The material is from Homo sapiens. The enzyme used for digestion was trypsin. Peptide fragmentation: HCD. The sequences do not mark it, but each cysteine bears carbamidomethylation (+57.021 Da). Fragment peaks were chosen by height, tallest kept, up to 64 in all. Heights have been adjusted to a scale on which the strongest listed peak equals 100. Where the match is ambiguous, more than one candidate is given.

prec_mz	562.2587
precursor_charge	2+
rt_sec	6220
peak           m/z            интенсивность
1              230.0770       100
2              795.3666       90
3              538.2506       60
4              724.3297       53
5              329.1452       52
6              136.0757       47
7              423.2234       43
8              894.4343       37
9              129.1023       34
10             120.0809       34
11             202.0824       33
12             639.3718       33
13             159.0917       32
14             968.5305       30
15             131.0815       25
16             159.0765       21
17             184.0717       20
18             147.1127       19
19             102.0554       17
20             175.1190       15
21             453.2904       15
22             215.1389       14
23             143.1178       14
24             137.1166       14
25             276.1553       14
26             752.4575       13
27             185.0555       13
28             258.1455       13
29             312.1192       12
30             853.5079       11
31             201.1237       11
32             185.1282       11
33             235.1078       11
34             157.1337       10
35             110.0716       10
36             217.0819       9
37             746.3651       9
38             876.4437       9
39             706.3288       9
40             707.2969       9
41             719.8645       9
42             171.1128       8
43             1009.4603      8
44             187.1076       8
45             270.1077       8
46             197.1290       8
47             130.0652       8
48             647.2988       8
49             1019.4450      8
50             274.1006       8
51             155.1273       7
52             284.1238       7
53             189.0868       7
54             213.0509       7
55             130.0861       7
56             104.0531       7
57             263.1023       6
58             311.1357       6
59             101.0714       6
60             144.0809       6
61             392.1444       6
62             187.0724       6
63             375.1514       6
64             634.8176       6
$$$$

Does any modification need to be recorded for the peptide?
Yes: deamidation on N6.

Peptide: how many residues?
Residues: 9.

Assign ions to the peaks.
y1 +K = 147.11 | y2 +E = 276.16 | y3 +F = 423.22 | y4 +N(deam) = 538.25 | y5 +W = 724.33 | y6 +A = 795.37 | y7 +V = 894.43 | y8 +D = 1009.46 | b2 +ND = 230.08 | b3 +V = 329.15 | y1-H2O = 129.10 | y1-NH3 = 130.09 | y2-H2O = 258.15 | y5-NH3 = 707.30 | b2-NH3 = 213.05 | b3-H2O = 311.14 | b3-NH3 = 312.12 | a2 = 202.08 | VA-CO internal = 143.12 | VA internal = 171.11 | N(deam)F-CO internal = 235.11 | N(deam)F internal = 263.10 | N(deam)FE internal = 392.14 | immonium E = 102.06 | immonium F = 120.08 | immonium W = 159.09

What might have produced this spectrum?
{"NDVAWN(deam)FEK": "confident"}

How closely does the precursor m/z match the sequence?
The deviation from the calculated m/z of 562.2564 is +4.1 ppm.

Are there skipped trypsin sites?
No.